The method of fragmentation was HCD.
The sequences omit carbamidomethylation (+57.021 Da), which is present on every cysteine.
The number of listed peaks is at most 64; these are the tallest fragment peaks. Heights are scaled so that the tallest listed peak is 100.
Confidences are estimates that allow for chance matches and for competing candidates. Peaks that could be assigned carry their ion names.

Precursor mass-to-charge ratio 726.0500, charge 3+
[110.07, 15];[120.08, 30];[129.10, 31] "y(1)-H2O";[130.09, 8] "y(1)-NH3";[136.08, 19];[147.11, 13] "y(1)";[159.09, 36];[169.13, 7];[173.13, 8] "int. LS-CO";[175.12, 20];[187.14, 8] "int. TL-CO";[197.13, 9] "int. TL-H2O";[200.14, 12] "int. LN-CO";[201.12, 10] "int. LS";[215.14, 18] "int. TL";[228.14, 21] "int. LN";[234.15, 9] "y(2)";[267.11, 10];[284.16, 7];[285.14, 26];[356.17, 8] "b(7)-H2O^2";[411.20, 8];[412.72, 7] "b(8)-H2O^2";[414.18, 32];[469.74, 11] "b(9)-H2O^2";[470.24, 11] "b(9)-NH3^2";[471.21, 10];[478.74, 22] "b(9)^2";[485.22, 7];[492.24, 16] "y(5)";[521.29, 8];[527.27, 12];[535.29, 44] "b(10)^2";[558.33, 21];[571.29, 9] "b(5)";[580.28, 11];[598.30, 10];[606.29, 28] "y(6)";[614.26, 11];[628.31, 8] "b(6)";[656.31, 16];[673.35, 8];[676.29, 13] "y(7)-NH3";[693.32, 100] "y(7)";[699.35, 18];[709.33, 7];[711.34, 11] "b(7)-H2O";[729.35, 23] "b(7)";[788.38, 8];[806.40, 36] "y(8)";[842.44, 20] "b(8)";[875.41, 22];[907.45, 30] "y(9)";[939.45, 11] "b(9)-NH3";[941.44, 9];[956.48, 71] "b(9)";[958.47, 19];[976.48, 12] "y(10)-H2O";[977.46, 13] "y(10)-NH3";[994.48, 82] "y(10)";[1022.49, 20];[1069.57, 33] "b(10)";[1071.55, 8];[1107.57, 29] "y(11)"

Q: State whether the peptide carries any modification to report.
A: The answer is no.

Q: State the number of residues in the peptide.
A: The peptide has 21 residues.

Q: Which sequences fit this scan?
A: KQENAGTLNILSTLSNGNSSK
Conf.: near certain
Lower-ranked matches: none close

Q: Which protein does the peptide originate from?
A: Histone-lysine N-methyltransferase 2A (KMT2A, Q03164), residues 1370 to 1390.